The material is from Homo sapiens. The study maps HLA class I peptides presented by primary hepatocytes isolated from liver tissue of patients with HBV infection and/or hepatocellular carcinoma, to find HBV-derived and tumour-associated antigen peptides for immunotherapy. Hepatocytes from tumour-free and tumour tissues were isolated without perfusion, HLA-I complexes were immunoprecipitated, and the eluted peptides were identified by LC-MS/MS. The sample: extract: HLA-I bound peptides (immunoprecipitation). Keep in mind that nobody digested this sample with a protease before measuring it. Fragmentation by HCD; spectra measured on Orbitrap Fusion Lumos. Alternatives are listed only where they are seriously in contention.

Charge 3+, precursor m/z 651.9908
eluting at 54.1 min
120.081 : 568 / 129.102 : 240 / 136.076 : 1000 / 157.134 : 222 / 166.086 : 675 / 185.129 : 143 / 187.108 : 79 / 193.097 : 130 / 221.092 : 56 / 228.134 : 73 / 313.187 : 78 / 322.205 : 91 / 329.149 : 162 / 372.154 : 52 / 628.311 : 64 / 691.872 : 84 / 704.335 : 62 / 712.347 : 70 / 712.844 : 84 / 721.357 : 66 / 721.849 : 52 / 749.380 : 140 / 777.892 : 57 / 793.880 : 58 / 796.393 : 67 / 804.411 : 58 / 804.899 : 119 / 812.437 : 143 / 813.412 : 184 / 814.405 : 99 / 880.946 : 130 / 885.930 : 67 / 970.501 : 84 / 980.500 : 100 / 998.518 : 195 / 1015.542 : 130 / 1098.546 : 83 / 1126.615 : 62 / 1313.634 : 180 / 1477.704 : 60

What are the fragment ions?
y1 +F 166.086 | y2 +Y 329.149 | y16³⁺ 628.311 | b2 +AL 185.129 | b3 +Q 313.187 | b7 812.437 | b8 +W 998.518 | b9 +K 1126.615 | b12²⁺ +AAN 691.872 | b13²⁺ +D 749.380 | b15²⁺ +AG 813.412 | b8-H2O 980.500 | b15-H2O²⁺ 804.411 | b15-NH3²⁺ 804.899 | b16-H2O²⁺ 885.930 | a2 157.134 | int(GY-CO) 193.097 | int(GY) 221.092 | int(AAND) 372.154 | immonium F 120.081 | immonium Y 136.076

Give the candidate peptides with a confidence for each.
1. ALQSQQRWKAANDAGYF - very high